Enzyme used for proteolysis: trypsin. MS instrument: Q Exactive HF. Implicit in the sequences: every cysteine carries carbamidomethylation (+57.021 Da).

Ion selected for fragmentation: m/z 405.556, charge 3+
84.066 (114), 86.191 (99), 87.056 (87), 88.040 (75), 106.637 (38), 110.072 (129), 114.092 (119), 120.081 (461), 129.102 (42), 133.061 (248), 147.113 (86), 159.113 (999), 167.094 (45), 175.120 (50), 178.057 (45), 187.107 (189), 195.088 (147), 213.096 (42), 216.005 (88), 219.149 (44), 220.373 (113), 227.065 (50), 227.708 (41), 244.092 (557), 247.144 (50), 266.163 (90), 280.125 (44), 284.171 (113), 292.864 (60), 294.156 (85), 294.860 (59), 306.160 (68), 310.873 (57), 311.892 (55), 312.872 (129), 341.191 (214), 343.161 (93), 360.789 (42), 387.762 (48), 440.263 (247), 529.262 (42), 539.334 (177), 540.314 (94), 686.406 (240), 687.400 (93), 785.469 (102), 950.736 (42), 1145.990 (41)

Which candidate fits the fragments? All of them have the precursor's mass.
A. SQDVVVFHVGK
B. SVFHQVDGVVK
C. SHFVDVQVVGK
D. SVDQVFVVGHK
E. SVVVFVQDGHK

(D)
In terms of matched b and y ions, the counts are 5 for A, 2 for B, 1 for C, 9 for D and 4 for E.

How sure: very strong, 99%
Annotated peaks: 147.113 is y_1+, 284.171 is y_2+, 341.191 is y_3+, 440.263 is y_4+, 539.334 is y_5+, 686.406 is y_6+, 785.469 is y_7+, 187.107 is b_2+, 529.262 is b_5+, 129.102 is y_1-H2O+, 266.163 is y_2-H2O+, 159.113 is a_2+, 167.094 is internal-GH-CO, 195.088 is internal-GH, 219.149 is internal-VF-CO, 244.092 is internal-DQ, 247.144 is internal-VF, 294.156 is internal-VGH, 343.161 is internal-VDQ, 88.040 is immonium D, 110.072 is immonium H, 120.081 is immonium F